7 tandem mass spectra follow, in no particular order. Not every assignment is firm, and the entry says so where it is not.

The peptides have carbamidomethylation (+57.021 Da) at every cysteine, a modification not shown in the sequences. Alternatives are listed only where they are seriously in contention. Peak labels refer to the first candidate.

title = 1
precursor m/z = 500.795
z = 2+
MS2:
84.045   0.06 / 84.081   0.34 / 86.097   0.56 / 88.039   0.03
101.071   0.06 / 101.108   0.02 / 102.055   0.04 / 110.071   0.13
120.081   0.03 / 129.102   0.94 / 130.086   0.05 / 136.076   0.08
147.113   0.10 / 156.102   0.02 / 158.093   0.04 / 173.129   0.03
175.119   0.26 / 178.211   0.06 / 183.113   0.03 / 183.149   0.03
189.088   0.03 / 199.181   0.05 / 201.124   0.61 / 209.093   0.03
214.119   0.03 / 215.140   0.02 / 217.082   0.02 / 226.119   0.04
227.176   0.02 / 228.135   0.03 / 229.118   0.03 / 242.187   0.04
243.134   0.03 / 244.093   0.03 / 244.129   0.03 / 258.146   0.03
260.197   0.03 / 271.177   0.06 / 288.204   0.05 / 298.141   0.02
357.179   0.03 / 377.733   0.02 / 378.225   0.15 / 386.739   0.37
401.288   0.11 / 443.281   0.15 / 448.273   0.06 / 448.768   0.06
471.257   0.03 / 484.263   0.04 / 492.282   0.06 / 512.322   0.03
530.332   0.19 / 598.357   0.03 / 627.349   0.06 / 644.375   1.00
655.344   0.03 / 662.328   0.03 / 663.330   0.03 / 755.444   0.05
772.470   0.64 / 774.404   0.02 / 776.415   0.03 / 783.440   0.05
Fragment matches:
175.119 y1+
288.204 y2+
401.288 y3+
530.332 y4+
644.375 y5+
772.470 y6+
386.739 y6++
229.118 b2+
471.257 b4+
158.093 y1-NH3+
271.177 y2-NH3+
512.322 y4-H2O+
627.349 y5-NH3+
755.444 y6-NH3+
377.733 y6-H2O++
378.225 y6-NH3++
201.124 a2+
492.282 prec-NH3++
199.181 int(II-CO)
215.140 int(EI-CO)
227.176 int(II)
243.134 int(EI)
244.093 int(NE)
244.129 int(N[+0.9840]K)
357.179 int(NEI)
84.045 imm E-H2O
84.081 imm K-NH3
86.097 imm L/I
101.108 imm K
102.055 imm E
Proposed peptide: LN[+0.9840]KNEIIR (firm)
Calculated mass: 999.5713 Da; Neutral mass: 999.575 Da; Order not fixed by the main ion series: L1-N2

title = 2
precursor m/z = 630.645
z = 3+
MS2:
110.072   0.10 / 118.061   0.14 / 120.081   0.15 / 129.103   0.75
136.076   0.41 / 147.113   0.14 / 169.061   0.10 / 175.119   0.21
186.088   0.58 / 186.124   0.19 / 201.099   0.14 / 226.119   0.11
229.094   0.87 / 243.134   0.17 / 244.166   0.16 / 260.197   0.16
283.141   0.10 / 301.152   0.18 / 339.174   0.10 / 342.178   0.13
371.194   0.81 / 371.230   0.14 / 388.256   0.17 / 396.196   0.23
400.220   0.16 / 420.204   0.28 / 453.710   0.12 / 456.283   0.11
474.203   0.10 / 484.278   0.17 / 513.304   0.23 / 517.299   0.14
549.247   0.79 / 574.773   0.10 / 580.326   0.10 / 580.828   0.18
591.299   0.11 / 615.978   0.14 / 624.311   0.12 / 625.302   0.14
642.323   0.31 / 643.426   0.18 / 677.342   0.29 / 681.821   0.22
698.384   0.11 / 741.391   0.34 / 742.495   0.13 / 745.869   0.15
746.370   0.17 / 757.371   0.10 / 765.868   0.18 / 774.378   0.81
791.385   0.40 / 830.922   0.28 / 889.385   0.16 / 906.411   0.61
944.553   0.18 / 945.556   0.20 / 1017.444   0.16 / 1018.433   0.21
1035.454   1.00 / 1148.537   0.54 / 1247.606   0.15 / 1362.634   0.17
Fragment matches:
175.119 y1+
420.204 y3+
549.247 y4+
677.342 y5+
339.174 y5++
791.385 y6+
396.196 y6++
906.411 y7+
453.710 y7++
1035.454 y8+
1148.537 y9+
574.773 y9++
1247.606 y10+
624.311 y10++
1362.634 y11+
681.821 y11++
745.869 y12++
774.378 y13++
830.922 y14++
371.194 b7++
889.385 y7-NH3+
1017.444 y8-H2O+
1018.433 y8-NH3+
765.868 y13-NH3++
186.124 int(GK)
243.134 int(Q[+0.9840]I)
301.152 int(GKD)
400.220 int(GKDV)
456.283 int(KDVI)
746.370 y12++ isotope
Proposed peptide: [+42.0106]-GQ[+0.9840]IGKDVIEDNKENMR picked at isotope +1 (good)
Calculated mass: 1887.8996 Da; Neutral mass: 1888.913 Da (M+1 peak); Order not fixed by the main ion series: G1-Q2, N14-M15

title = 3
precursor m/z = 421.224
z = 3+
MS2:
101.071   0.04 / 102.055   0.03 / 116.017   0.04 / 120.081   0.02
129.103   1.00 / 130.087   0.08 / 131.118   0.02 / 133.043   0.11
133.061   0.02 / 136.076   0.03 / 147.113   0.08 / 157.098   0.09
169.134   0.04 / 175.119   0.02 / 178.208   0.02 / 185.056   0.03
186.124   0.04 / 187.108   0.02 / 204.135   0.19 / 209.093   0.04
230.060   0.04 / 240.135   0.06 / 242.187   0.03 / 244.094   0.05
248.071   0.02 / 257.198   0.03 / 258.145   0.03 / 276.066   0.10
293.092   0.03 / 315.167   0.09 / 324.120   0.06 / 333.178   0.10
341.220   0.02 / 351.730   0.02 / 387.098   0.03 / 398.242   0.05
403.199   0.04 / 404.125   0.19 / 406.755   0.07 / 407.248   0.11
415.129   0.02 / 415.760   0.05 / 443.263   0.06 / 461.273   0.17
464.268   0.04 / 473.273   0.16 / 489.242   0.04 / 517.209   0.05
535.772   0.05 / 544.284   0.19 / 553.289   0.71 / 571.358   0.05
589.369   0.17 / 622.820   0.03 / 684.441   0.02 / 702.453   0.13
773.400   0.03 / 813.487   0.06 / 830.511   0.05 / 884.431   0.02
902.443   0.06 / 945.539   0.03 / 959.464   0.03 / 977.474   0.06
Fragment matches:
147.113 y1+
204.135 y2+
333.178 y3+
461.273 y4+
589.369 y5+
702.453 y6+
351.730 y6++
830.511 y7+
415.760 y7++
945.539 y8+
473.273 y8++
553.289 y9++
129.103 y1-H2O+
130.087 y1-NH3+
186.124 y2-H2O+
187.108 y2-NH3+
315.167 y3-H2O+
443.263 y4-H2O+
571.358 y5-H2O+
684.441 y6-H2O+
813.487 y7-NH3+
406.755 y7-H2O++
407.248 y7-NH3++
464.268 y8-H2O++
544.284 y9-H2O++
240.135 int(KE-H2O)
242.187 int(LK)
244.094 int(DQ)
248.071 int(CD-CO)
257.198 int(KK)
258.145 int(KE)
276.066 int(CD)
404.125 int(CDQ)
517.209 int(CDQL)
101.071 imm Q
102.055 imm E
133.043 imm C(cam)
Proposed peptide: [+42.0106]-ICDQLKKEGK picked at isotope +1 (good)
Calculated mass: 1259.6544 Da; Neutral mass: 1260.650 Da (M+1 peak); Order not fixed by the main ion series: none

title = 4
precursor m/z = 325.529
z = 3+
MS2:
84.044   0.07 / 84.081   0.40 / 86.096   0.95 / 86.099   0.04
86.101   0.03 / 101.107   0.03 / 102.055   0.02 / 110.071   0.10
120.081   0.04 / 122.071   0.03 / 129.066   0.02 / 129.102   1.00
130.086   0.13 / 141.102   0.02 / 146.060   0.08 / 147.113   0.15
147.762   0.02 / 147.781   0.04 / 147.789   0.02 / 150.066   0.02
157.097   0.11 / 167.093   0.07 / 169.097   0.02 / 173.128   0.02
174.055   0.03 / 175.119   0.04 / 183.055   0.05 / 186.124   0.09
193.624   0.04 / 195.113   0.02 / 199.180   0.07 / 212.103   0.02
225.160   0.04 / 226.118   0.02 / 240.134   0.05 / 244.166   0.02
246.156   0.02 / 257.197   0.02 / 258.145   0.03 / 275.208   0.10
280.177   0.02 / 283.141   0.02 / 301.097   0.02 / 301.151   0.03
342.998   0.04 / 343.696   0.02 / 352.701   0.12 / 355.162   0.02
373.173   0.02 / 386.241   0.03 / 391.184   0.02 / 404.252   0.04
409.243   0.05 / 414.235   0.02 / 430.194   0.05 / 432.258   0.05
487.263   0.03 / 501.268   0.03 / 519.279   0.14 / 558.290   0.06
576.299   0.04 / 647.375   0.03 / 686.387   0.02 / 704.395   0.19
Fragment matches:
147.113 y1+
275.208 y2+
404.252 y3+
519.279 y4+
647.375 y5+
704.395 y6+
352.701 y6++
409.243 y7++
129.102 y1-H2O+
130.086 y1-NH3+
257.197 y2-H2O+
386.241 y3-H2O+
193.624 y3-H2O++
501.268 y4-H2O+
686.387 y6-H2O+
343.696 y6-H2O++
301.151 int(GKD)
355.162 int(KDE-H2O)
373.173 int(KDE)
414.235 int(IGKD)
430.194 int(GKDE)
84.044 imm E-H2O
84.081 imm K-NH3
86.096 imm L/I
101.107 imm K
102.055 imm E
Proposed peptide: [+42.0106]-LIGKDEKK picked at isotope +2 (good)
Calculated mass: 971.5651 Da; Neutral mass: 973.565 Da (M+2 peak); Order not fixed by the main ion series: none

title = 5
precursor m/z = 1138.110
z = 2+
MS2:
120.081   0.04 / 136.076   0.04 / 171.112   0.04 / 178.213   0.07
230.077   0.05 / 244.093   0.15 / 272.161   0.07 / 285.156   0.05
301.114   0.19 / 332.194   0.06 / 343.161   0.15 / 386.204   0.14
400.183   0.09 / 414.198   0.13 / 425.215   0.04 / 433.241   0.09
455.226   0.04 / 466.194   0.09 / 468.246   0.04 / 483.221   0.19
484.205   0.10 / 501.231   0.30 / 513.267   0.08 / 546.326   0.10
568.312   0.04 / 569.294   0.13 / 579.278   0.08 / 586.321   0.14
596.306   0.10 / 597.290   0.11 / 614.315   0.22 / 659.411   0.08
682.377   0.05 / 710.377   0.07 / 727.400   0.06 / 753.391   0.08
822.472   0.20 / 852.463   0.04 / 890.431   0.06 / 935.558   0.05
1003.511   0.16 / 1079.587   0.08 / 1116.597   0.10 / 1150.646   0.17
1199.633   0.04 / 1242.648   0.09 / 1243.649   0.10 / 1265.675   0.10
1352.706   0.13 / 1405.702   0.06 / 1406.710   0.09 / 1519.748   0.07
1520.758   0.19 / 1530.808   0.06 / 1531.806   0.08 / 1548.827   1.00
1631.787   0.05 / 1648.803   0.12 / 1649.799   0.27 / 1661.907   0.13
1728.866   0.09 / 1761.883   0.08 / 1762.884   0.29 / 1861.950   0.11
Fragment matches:
332.194 y3+
433.241 y4+
546.326 y5+
659.411 y6+
822.472 y7+
935.558 y8+
1150.646 y10+
1265.675 y11+
1352.706 y12+
1548.827 y14+
1661.907 y15+
272.161 b3+
386.204 b4+
501.231 b5+
614.315 b6+
727.400 b7+
1530.808 y14-H2O+
1531.806 y14-NH3+
483.221 b5-H2O+
484.205 b5-NH3+
596.306 b6-H2O+
597.290 b6-NH3+
710.377 b7-NH3+
586.321 a6+
171.112 int(GL)
230.077 int(ND)
285.156 int(GLN)
343.161 int(LND)
400.183 int(GLND)
136.076 imm Y
Proposed peptide: TGLNDIIPVSN[+0.9840]NTIYILTQGK (good)
Calculated mass: 2274.2107 Da; Neutral mass: 2274.205 Da; Order not fixed by the main ion series: T1-L3, P8-V9, N12-T13, Q19-K21

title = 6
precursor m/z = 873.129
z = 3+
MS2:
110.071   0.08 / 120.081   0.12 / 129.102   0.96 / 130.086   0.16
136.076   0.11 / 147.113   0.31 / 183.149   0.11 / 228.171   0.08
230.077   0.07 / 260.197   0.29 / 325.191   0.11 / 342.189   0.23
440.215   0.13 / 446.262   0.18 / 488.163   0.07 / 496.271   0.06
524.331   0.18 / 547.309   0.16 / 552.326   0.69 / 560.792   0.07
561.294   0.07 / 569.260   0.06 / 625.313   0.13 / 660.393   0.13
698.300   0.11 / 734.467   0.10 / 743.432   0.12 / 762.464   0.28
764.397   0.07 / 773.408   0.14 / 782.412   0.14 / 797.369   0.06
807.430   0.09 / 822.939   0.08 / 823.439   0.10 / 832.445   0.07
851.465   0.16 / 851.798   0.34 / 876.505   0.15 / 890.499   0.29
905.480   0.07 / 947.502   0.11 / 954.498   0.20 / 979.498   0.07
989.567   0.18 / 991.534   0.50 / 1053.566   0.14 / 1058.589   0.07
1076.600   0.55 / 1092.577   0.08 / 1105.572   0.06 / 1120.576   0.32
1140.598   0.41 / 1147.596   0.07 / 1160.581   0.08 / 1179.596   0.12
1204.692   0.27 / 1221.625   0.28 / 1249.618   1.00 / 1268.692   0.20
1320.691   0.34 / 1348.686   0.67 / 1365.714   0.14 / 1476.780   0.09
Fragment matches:
147.113 y1+
260.197 y2+
446.262 y4+
547.309 y5+
660.393 y6+
807.430 y7+
954.498 y8+
1053.566 y9+
1140.598 y10+
1268.692 y11+
342.189 b3+
552.326 b5+
325.191 b6++
762.464 b7+
876.505 b8+
991.534 b9+
496.271 b9++
1120.576 b10+
560.792 b10++
1249.618 b11+
625.313 b11++
1348.686 b12+
1476.780 b13+
782.412 b14++
905.480 b16++
129.102 y1-H2O+
130.086 y1-NH3+
743.432 y7-CH4SO+
890.499 y8-CH4SO+
989.567 y9-CH4SO+
1076.600 y10-CH4SO+
1204.692 y11-CH4SO+
773.408 b14-H2O++
822.939 b15-H2O++
823.439 b15-NH3++
1105.572 b20-H2O++
524.331 a5+
734.467 a7+
1092.577 a10+
1221.625 a11+
1320.691 a12+
851.465 prec-CH4SO+++
228.171 int(VK)
230.077 int(ND)
440.215 int(PIND)
488.163 int(NDEE)
569.260 int(PINDE)
698.300 int(PINDEE)
120.081 imm F
561.294 b10++ isotope
851.798 prec-CH4SO+++ isotope
Proposed peptide: GQRPIPINDEEVKSVFM[+15.9949]LTGEIK picked at isotope +1 (firm)
Calculated mass: 2615.3629 Da; Neutral mass: 2616.365 Da (M+1 peak); Order not fixed by the main ion series: G1-R3, P4-I5, G20-E21

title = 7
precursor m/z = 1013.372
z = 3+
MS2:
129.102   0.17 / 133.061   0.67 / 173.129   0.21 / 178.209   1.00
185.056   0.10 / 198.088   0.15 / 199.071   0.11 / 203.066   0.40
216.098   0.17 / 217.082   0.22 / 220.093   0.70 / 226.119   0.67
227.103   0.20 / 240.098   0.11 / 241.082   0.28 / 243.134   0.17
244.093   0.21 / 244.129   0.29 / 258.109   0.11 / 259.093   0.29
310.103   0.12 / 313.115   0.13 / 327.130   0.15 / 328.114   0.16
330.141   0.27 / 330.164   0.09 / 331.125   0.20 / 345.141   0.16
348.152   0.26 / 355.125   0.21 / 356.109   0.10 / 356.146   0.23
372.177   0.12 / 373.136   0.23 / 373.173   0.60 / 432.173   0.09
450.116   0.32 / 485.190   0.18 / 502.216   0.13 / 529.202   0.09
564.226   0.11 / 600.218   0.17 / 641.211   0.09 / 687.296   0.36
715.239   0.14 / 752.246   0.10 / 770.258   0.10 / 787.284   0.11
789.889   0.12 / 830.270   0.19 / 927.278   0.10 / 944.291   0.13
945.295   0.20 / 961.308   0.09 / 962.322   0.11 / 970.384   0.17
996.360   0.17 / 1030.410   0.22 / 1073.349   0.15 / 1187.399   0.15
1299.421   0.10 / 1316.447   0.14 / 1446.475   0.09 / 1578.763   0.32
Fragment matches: no assignments
Proposed peptide: unassigned
Neutral mass: 3037.094 Da

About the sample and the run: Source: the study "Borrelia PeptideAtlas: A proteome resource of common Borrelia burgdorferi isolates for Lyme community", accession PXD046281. The sample was sourced from Borreliella burgdorferi. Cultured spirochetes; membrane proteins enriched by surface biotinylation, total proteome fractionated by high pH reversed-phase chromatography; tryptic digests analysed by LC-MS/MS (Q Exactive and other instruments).